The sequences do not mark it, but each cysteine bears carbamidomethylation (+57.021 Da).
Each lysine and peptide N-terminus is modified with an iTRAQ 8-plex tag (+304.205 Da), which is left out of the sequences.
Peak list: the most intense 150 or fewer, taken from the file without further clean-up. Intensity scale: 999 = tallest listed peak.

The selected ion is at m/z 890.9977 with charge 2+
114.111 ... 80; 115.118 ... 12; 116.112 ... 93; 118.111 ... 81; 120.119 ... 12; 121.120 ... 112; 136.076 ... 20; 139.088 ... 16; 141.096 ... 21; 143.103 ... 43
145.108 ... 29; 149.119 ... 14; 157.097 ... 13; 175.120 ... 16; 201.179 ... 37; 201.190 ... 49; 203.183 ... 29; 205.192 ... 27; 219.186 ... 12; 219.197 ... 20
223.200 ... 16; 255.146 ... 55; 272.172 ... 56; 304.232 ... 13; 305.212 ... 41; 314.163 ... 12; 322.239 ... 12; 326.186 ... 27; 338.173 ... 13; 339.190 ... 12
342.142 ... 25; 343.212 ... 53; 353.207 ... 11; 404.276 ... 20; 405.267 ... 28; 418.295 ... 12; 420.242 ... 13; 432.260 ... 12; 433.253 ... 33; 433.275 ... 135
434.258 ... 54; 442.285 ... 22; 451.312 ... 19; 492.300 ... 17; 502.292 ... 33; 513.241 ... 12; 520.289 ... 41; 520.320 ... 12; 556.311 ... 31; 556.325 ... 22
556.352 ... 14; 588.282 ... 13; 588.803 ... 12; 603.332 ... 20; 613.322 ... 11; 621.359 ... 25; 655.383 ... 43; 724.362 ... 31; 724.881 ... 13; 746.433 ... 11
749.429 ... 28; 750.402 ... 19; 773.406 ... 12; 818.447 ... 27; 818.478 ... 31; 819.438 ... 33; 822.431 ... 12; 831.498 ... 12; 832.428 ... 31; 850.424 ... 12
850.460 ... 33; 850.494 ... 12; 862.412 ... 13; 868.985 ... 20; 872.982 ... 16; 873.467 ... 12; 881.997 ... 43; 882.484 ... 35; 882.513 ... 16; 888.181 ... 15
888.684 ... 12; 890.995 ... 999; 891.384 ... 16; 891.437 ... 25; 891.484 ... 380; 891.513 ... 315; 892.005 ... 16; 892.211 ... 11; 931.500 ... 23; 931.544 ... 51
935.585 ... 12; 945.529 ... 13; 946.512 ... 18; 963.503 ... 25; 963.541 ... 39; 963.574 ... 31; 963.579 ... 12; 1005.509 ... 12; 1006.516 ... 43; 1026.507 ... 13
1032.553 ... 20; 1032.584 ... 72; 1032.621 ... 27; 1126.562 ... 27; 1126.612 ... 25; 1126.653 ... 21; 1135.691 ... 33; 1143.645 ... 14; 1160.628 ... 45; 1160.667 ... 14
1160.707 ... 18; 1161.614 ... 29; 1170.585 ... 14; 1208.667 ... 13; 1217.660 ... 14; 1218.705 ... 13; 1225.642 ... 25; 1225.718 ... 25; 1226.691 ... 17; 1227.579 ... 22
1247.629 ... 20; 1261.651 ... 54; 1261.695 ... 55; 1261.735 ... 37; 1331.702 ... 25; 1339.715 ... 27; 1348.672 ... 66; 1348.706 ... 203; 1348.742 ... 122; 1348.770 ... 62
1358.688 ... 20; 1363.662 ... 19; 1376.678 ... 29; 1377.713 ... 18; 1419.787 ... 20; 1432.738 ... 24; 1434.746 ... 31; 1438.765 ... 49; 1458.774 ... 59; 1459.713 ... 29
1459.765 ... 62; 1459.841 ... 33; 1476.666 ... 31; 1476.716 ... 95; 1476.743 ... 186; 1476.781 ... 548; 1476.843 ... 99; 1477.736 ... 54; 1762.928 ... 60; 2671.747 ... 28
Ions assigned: [(175.120, "y1 +R"), (272.172, "y2 +P"), (343.212, "y3 +A"), (442.285, "y4 +V"), (556.325, "y5 +N"), (655.383, "y6 +V"), (818.447, "y7 +Y"), (931.544, "y8 +L"), (1032.584, "y9 +T"), (1160.628, "y10 +Q"), (1261.695, "y11 +T"), (1348.706, "y12 +S"), (433.275, "b1 +Q"), (621.359, "b3 +ST"), (850.460, "b5 +QT"), (963.541, "b6 +L"), (1126.612, "b7 +Y"), (1339.715, "b9 +VN"), (1438.765, "b10 +V"), (255.146, "y2-17"), (326.186, "y3-17"), (1331.702, "y12-17"), (502.292, "b2-18"), (603.332, "b3-18"), (945.529, "b6-18"), (946.512, "b6-17"), (1208.667, "b8-17"), (492.300, "a2"), (881.997, "prec-18^2+"), (882.484, "prec-17^2+"), (890.995, "prec^2+"), (136.076, "Imm-Y"), (305.212, "tag ion"), (114.111, "tag reporter"), (115.118, "tag reporter"), (116.112, "tag reporter"), (118.111, "tag reporter"), (120.119, "tag reporter"), (121.120, "tag reporter")]
Call: QSTQTLYVNVAPR - 99%
Modifications: only the fixed ones
Chemical formula: C71[13C]7H129N22[15N]O24
Explained intensity: 40%
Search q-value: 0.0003
Source protein: Ig-like domain-containing protein (VCAM1, A0ABI7Z2Z2)
Position in protein: 557-569
Observed mass: 1779.981 Da
Stretches of unproven order: none

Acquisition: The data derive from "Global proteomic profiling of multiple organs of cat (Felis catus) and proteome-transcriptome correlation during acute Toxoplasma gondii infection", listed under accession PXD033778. Sample from Felis catus. Proteins were proteolysed with trypsin. Source instrument: TripleTOF 5600.